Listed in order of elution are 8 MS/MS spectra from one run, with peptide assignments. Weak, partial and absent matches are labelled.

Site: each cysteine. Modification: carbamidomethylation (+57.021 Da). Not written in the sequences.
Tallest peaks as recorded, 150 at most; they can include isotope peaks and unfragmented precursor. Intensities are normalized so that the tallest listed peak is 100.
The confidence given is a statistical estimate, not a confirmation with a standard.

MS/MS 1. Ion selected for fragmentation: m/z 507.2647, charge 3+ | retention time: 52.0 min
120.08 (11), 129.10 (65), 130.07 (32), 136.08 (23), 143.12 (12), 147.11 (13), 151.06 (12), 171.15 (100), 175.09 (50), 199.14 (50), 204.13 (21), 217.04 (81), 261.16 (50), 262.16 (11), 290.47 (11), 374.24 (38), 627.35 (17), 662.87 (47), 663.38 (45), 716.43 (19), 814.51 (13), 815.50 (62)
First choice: MAGMRPIM[Oxidation]LELGGK (confidence 45%); else MAGM[Oxidation]RPIMLELGGK (confidence 25%); else M[Oxidation]AGMRPIMLELGGK (confidence 20%)
Taxon: Streptococcus mutans; Observed mass: 1518.772 Da
Annotation under the best match: y1-H2O 129.10, y1 147.11, a2 175.09, y2 204.13, y3 261.16, y3 isotope 262.16, y4 374.24

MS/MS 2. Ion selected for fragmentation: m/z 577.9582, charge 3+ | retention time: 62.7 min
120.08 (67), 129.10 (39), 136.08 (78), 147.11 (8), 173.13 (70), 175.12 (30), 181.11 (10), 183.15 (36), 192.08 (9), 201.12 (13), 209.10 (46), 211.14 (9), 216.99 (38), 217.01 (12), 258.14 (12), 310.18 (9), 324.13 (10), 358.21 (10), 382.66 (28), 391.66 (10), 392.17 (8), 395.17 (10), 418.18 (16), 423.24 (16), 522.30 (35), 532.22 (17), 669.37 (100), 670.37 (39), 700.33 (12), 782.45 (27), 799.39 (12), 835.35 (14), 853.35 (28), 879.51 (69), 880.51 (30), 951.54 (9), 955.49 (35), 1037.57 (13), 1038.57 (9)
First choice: AHDAHYSAPIFVTFR (confidence 99%)
Chemical formula: C81H114N22O21; Backbone bonds with an ion: 12 of 14; Taxon: Streptococcus mutans; Observed mass: 1730.853 Da; Order not shown by the fragments: A1-H2, T13-F14
Annotation: Imm-F 120.08, Imm-Y 136.08, internal VT-CO 173.13, y1 175.12, a2 181.11, internal PI-CO 183.15, internal VT 201.12, b2 209.10, internal PI 211.14, b3 324.13, internal PIF 358.21, b7-H2O^2+ 382.66, b7^2+ 391.66, b4 395.17, b8-H2O^2+ 418.18, y3 423.24, y4 522.30, b5 532.22, y5 669.37, y5 isotope 670.37, y6 782.45, b8-H2O 835.35, b8 853.35, y7 879.51, y7 isotope 880.51, y9 1037.57, y9 isotope 1038.57

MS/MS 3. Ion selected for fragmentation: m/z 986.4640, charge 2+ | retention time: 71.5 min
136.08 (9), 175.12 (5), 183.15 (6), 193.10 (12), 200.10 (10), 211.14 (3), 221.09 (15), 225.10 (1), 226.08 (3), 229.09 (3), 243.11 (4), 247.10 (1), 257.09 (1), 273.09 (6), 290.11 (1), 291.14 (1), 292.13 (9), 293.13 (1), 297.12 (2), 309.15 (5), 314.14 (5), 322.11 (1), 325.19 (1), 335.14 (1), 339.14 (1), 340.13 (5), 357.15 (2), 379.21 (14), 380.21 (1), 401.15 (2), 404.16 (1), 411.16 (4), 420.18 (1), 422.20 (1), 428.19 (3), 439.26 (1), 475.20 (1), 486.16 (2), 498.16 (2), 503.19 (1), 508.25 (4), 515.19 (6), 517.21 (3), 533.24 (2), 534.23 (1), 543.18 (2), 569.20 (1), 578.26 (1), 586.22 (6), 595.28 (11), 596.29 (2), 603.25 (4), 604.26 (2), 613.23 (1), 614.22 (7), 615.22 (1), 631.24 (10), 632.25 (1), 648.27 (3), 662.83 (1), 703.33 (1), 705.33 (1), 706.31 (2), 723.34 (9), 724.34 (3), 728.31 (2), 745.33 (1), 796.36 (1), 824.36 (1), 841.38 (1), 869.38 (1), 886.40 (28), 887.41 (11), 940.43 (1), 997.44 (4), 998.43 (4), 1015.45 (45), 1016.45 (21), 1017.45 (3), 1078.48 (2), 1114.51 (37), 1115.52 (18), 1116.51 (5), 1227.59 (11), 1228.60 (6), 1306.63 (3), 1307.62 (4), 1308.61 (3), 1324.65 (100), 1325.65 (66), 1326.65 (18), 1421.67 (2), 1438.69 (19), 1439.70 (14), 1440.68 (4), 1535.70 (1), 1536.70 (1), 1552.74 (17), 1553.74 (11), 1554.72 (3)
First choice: GYAQNNPIVEYQSEGFR (confidence 99%)
Chemical formula: C87H126N24O29; Backbone bonds with an ion: 14 of 16; Taxon: Streptococcus mutans; Observed mass: 1970.913 Da; Order not shown by the fragments: G1-Y2, G15-F16
Annotation: Imm-Y 136.08, y1 175.12, internal PI-CO 183.15, a2 193.10, internal AQ 200.10, internal PI 211.14, b2 221.09, internal NN 229.09, internal QN 243.11, b3 292.13, b3 isotope 293.13, internal AQN 314.14, internal NPI 325.19, internal QNN 357.15, y3 379.21, y3 isotope 380.21, b4 420.18, internal AQNN 428.19, internal PIVE 439.26, y4 508.25, b5-NH3 517.21, y5-NH3 578.26, y5 595.28, y5 isotope 596.29, b6-NH3 631.24, b6-NH3 isotope 632.25, b6 648.27, y11^2+ 662.83, y6-H2O 705.33, y6-NH3 706.31, y6 723.34, y6 isotope 724.34, b7 745.33, b8-NH3 841.38, y7-NH3 869.38, y7 886.40, y7 isotope 887.41, y8-H2O 997.44, y8 1015.45, y8 isotope 1016.45, y8 2nd isotope 1017.45, y9 1114.51, y9 isotope 1115.52, y10 1227.59, y10 isotope 1228.60, y11-NH3 1307.62, y11 1324.65, y11 isotope 1325.65, y11 2nd isotope 1326.65, y12-NH3 1421.67, y12 1438.69, y12 isotope 1439.70, y13-NH3 1535.70, y13-NH3 isotope 1536.70, y13 1552.74, y13 isotope 1553.74

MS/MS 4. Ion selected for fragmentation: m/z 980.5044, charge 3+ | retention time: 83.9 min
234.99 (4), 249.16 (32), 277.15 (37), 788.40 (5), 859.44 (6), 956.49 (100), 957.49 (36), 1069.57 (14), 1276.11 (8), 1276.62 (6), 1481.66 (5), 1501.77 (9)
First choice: YLLPNESYTTQKGEFVIPANSLANNR (confidence 60%)
Observed mass: 2938.491 Da
Annotation: a2 249.16, b2 277.15, y7 788.40, y8 859.44, y9 956.49, y9 isotope 957.49, y10 1069.57, y14 1501.77

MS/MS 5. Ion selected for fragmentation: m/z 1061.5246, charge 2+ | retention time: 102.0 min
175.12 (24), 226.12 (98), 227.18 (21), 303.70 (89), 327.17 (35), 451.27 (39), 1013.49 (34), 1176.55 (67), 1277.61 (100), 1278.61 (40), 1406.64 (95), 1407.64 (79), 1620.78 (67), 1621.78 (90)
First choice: IYPQTLETYNAYVDYLR (confidence 90%)
Chemical formula: C99H144N22O30; Backbone bonds with an ion: 7 of 16; Taxon: Streptococcus mutans; Observed mass: 2121.035 Da; Order not shown by the fragments: I1-Q4, T5-L6, N10-D14, Y15-L16
Annotation: y1 175.12, internal PQT 327.17, y3 451.27, y8 1013.49, y9 1176.55, y10 1277.61, y10 isotope 1278.61, y11 1406.64, y11 isotope 1407.64, y13 1620.78, y13 isotope 1621.78

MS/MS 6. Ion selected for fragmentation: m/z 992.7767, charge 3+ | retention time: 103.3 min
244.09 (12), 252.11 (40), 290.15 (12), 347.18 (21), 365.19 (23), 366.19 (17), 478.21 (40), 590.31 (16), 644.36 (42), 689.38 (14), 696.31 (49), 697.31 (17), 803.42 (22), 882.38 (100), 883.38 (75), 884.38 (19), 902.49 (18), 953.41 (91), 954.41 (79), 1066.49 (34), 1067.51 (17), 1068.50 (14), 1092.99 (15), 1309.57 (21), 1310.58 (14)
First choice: HNLPQVNVMNDDGTMNELAGEFAGMDR via the M+1 peak (confidence 90%)
Chemical formula: C122H191N37O44S3; Backbone bonds with an ion: 13 of 26; Observed mass: 2975.308 Da (M+1 peak); Order not shown by the fragments: H1-N2, P4-Q5, M9-M15, N16-E17, G20-E21, F22-A23, G24-M25, D26-R27
Annotation: internal NE 244.09, b2 252.11, y2 290.15, b3-H2O 347.18, b3 365.19, y4 478.21, b5 590.31, b6 689.38, y6 696.31, y6 isotope 697.31, b7 803.42, y8 882.38, y8 isotope 883.38, y8 2nd isotope 884.38, b8 902.49, y9 953.41, y9 isotope 954.41, y10 1066.49, y10 isotope 1067.51, y10 2nd isotope 1068.50, y12 1309.57, y12 isotope 1310.58

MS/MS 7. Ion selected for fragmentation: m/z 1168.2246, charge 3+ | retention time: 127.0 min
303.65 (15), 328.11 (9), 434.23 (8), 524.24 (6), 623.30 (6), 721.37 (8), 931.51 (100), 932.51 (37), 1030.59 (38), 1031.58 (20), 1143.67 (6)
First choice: DALPDDLTVYNVAGTNSYDGDYIVPITSVETGK (confidence 60%)
Observed mass: 3501.652 Da
Annotation: internal PDD 328.11, y4 434.23, y7 721.37, y9 931.51, y9 isotope 932.51, y10 1030.59, y11 1143.67

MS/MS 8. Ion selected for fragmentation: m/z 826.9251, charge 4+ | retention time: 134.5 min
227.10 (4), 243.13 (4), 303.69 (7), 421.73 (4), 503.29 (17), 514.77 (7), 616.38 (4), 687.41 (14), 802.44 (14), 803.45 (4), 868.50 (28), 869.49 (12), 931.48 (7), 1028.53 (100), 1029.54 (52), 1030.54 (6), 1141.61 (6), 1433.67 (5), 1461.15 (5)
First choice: VGSNDNFDKLTIEIMTNGTIIPEDALGLSAR (confidence 90%)
Chemical formula: C142H234N38O50S; Backbone bonds with an ion: 8 of 30; Taxon: Streptococcus mutans; Observed mass: 3303.671 Da; Order not shown by the fragments: V1-E13, I14-I20, G27-R31
Annotation: internal PE 227.10, internal IE 243.13, y5 503.29, y10^2+ 514.77, y6 616.38, y7 687.41, y8 802.44, y8 isotope 803.45, y9 931.48, y10 1028.53, y10 isotope 1029.54, y10 2nd isotope 1030.54, y11 1141.61, b13 1433.67

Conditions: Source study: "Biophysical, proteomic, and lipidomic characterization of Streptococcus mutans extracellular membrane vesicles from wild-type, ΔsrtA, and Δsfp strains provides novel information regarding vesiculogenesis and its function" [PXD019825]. Sample: Streptococcus mutans serotype C. Sample details: material: cytoplasmic membrane; medium: Terleckyj defined medium; genotype: sfp deletion. Digestion was done with trypsin. The mass spectrometer was Q Exactive HF.